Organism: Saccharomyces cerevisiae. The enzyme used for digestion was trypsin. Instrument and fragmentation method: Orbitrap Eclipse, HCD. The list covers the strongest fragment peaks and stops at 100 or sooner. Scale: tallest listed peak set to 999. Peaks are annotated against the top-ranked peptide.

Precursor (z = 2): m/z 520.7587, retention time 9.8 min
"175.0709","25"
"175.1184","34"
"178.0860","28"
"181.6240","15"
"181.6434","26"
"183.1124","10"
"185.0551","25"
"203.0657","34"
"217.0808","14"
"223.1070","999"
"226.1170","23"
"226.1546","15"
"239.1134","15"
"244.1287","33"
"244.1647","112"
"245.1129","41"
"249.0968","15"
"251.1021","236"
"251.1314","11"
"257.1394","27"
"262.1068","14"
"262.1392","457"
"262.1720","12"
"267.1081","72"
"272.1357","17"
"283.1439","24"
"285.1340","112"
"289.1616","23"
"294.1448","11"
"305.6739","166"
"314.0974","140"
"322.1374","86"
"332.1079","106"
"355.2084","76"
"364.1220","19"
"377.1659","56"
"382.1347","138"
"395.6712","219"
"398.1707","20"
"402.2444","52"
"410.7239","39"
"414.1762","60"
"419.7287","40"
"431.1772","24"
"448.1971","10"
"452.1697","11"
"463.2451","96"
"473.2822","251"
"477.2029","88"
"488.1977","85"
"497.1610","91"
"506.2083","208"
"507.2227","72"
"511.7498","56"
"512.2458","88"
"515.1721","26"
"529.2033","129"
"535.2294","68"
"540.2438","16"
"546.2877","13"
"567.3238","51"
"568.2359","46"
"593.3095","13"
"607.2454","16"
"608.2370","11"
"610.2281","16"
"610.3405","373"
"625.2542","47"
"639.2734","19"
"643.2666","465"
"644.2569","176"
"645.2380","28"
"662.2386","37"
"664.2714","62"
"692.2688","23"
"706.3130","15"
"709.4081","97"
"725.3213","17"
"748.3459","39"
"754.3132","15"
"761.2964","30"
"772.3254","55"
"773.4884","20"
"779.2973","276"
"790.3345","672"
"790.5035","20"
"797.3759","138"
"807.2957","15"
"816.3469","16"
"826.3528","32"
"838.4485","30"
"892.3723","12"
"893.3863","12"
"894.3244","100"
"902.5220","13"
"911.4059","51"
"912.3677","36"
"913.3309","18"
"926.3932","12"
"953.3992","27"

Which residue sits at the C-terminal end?
Residue: arginine (R).

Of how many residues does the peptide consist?
Its length is 9 residues.

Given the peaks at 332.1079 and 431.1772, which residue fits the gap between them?
The match is valine (V): gap 99.0693, residue mass 99.0684.

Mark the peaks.
- y1 +R, 175.1184
- y2 +N, 289.1616
- y3 +L, 402.2444
- y4 +A, 473.2822
- y5 +H, 610.3405
- y5^2, 305.6739
- y6 +V, 709.4081
- y6^2, 355.2084
- y7 +E, 838.4485
- y7^2, 419.7287
- y8^2 +S, 463.2451
- b2 +DS, 203.0657
- b3 +E, 332.1079
- b4 +V, 431.1772
- b5 +H, 568.2359
- b6 +A, 639.2734
- y2-NH3, 272.1357
- y5-NH3, 593.3095
- y7-H2O^2, 410.7239
- b2-H2O, 185.0551
- b3-H2O, 314.0974
- a2, 175.0709
- a5, 540.2438
- prec-H2O^2, 511.7498
- prec-NH3^2, 512.2458

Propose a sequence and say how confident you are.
{"DSEVHALNR": 0.99}
Likely interfering peptide: SYFHEDDK/2 at m/z 520.72, with b2 251.1021, y2 262.1392, y3 377.1659, b3 398.1707, y4 506.2083, b4 535.2294, y5 643.2666, b5 664.2714, b6 779.2973, y6 790.3345, b7 894.3244, y7 953.3992